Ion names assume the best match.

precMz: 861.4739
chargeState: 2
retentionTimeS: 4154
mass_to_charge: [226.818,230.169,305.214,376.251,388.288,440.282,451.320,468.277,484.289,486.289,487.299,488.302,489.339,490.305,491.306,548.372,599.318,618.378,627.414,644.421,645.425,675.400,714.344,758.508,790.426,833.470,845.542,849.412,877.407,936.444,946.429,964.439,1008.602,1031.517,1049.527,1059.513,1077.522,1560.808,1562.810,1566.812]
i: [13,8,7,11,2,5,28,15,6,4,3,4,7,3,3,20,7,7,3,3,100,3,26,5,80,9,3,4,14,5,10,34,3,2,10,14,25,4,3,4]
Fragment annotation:
m/z 451.320: y1
m/z 548.372: y2
m/z 645.425: y3
m/z 758.508: y4
m/z 845.542: y5
m/z 1008.602: y6
m/z 468.277: b1
m/z 599.318: b2
m/z 714.344: b3
m/z 877.407: b4
m/z 964.439: b5
m/z 1077.522: b6
m/z 627.414: y3-H2O
m/z 946.429: b5-H2O
m/z 1059.513: b6-H2O
m/z 440.282: a1
m/z 849.412: a4
m/z 936.444: a5
m/z 1049.527: a6
m/z 305.214: intact tag
Peptide: [+304.2071]-YMDYSLPPK[+304.2071]
Probability correct: 99%
Next best: n/a
Modifications: a TMTpro tag on the N-terminus and a TMTpro tag on K9
Molecular formula: C68[13C]14H126N12[15N]4O21S
Calculated mass: 1720.9355 Da
Precursor mass error: -1.3 ppm
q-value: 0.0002
Protein match: Tail-specific protease (prc, Q6MP94)
Protein positions: 538-546
Organism: Bdellovibrio bacteriovorus

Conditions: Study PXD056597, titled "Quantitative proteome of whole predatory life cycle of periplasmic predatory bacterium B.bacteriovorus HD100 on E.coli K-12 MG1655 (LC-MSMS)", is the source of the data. The sample originates from Bdellovibrio bacteriovorus HD100. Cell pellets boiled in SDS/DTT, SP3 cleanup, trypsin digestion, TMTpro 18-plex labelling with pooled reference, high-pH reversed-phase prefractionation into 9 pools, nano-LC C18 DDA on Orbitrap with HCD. enzyme=trypsin. Source instrument: Orbitrap Fusion Lumos.